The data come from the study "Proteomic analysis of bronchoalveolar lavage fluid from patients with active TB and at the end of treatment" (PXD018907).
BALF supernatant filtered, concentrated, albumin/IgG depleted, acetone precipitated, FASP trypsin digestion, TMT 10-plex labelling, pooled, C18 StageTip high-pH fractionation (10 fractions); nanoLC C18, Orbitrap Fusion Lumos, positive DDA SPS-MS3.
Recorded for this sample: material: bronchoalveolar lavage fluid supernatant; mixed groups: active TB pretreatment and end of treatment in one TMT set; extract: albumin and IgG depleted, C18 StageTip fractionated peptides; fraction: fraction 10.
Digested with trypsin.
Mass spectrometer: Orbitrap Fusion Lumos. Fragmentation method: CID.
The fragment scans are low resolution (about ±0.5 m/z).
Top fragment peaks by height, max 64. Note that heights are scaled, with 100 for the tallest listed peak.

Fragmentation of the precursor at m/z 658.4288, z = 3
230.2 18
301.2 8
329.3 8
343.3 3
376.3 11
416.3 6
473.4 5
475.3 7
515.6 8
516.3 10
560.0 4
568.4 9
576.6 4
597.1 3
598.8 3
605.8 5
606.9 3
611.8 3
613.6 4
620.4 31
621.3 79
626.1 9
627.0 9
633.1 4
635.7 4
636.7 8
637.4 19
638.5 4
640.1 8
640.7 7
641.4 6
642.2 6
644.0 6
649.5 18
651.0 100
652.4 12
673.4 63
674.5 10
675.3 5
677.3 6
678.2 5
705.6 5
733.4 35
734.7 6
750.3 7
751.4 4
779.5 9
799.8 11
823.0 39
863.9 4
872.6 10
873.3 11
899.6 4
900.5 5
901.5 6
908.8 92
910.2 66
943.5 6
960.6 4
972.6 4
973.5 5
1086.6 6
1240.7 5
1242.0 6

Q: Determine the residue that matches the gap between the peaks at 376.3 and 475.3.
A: With a residue mass of 99.1, valine (V) matches the gap of 99.0.

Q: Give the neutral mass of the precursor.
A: Neutral mass: 1972.265 Da; formula: (m/z − 1.00728) × 3.

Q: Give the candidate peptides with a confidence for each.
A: (tmt)-VSGFIPLK(tmt)PTVK(tmt)
Certainty: 99%
Other possibilities: none found

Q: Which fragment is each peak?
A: a1 (301.2); b1 (329.3); y1 (376.3); b2 (416.3); b3 (473.4); y2 (475.3); y5²⁺ (516.3); b4 (620.4); y7²⁺ (621.3); b8²⁺ (651.0); precursor-H2O³⁺ (652.4); y4 (673.4); y4 13C (674.5); b5 (733.4); y10²⁺ (779.5); b11²⁺ (799.8); y11²⁺ (823.0); b7 (943.5)

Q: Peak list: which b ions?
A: b1, b2, b3, b4, b5, b7, b8 and b11.

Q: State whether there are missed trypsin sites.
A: Missed sites: 0.

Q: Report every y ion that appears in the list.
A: y1, y2, y4, y5, y7, y10 and y11.

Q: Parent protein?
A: Pregnancy zone protein (PZP, P20742), residues 1392 to 1403; the same sequence is also encoded elsewhere (other genes: 2).